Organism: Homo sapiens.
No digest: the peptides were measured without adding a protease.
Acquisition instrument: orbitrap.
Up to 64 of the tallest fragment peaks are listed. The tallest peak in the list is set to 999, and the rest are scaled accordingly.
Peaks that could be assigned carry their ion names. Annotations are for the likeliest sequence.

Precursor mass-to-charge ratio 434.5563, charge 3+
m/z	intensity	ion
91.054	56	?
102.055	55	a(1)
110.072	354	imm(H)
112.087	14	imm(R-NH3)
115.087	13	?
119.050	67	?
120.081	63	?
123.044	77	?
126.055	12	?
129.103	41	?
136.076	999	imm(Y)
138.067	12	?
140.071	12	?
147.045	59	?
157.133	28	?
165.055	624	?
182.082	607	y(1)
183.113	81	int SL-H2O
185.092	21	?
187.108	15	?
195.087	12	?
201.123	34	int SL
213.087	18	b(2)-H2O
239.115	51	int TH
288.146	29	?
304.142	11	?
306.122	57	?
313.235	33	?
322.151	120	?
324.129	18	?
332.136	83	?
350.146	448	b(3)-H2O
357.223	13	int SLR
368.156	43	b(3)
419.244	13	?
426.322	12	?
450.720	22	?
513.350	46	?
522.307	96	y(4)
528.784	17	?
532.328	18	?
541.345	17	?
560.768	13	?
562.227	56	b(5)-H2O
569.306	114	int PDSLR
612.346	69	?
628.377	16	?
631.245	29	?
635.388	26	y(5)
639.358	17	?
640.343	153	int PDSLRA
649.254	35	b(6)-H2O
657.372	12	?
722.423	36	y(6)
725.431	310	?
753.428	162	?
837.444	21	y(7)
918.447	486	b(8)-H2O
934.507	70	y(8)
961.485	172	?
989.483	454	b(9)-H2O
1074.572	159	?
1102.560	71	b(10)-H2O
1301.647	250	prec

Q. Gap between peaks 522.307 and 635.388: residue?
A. The difference is 113.081, which corresponds to leucine or isoleucine (L/I), residue mass 113.084.

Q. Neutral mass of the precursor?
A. A neutral mass of 1300.647 Da follows from (m/z − 1.00728) × 3.

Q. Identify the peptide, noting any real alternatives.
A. ETHPDSLRAIY (confidence 99%)

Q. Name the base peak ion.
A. m/z 136.076: imm(Y), the immonium ion of tyrosine.